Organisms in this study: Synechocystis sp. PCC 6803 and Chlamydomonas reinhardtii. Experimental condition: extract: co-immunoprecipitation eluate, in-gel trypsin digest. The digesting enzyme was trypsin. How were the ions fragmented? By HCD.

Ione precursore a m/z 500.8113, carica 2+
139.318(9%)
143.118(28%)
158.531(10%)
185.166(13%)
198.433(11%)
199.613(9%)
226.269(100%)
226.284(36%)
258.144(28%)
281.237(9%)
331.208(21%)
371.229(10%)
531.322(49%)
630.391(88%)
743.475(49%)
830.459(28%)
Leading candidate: KELVEKVR
Confidence: 0.90
PTMs: none | Calculated mass: 999.6077 Da | Explained intensity: 45% | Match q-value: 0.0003 | Source protein: plant cystathionine gamma-synthase (CHLRE_03g144627v5, A8J355) | Location: 298-305 | Taxon: Chlamydomonas reinhardtii | Measured neutral mass: 999.608 Da | Order taken from the database: K1-E2, E5-R8
Labelled peaks:
630.391	y5
743.475	y6
531.322	y4
258.144	b2
371.229	b3